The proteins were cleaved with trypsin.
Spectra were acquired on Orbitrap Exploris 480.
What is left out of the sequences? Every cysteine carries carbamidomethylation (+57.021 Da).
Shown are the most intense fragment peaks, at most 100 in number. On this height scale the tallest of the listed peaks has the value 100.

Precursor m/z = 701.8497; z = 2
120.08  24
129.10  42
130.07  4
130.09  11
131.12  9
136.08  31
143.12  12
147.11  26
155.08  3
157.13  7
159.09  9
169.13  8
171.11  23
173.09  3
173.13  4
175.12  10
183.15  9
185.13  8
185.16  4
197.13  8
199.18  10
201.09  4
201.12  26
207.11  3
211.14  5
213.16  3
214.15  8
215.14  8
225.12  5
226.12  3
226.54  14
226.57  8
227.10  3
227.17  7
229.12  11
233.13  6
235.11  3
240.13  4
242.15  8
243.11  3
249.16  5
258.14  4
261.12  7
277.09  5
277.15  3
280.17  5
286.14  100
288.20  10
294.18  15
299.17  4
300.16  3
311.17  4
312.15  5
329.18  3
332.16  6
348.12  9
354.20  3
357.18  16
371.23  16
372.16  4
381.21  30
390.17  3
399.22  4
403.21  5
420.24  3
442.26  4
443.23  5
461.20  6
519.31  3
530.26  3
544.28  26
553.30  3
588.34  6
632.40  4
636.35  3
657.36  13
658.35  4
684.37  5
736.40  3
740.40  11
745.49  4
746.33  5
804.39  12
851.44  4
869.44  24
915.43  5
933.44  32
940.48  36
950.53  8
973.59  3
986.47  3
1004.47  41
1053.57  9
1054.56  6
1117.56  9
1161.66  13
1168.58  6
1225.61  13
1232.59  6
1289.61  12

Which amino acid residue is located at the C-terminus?
K (lysine).

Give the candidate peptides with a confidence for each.
LGDLAEM[Oxidation]IYSFK, probability 99%

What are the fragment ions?
120.08: imm(F), 129.10: y(1)-H2O, 130.09: y(1)-NH3, 136.08: imm(Y), 143.12: a(2), 147.11: y(1), 157.13: int(LA-CO), 171.11: b(2), 173.09: int(AE-CO), 185.13: int(LA), 201.09: int(AE), 201.12: int(DL-CO), 207.11: int(SF-CO), 229.12: int(DL), 235.11: int(SF), 258.14: a(3), 261.12: int(M[Oxidation]I), 277.09: int(EM[Oxidation]), 277.15: y(2)-NH3, 286.14: b(3), 294.18: y(2), 300.16: int(DLA), 348.12: int(AEM[Oxidation]), 357.18: int(GDLA), 371.23: a(4), 372.16: int(EM[Oxidation]I-H2O), 381.21: y(3), 390.17: int(EM[Oxidation]I), 399.22: b(4), 461.20: int(LAEM[Oxidation]), 544.28: y(4), 657.36: y(5), 740.40: y(6)-CH4SO, 746.33: b(7), 804.39: y(6), 869.44: y(7)-CH4SO, 915.43: y(7)-H2O, 933.44: y(7), 940.48: y(8)-CH4SO, 986.47: y(8)-H2O, 1004.47: y(8), 1053.57: y(9)-CH4SO, 1117.56: y(9), 1168.58: y(10)-CH4SO, 1225.61: y(11)-CH4SO, 1232.59: y(10), 1289.61: y(11)
Likely also present: IQGMDIIIVTTAK, charge 2, m/z 701.90; its peaks: 242.15: b(2), 299.17: b(3), 420.24: y(4), 519.31: y(5), 632.40: y(6), 973.59: y(9), 1161.66: y(11)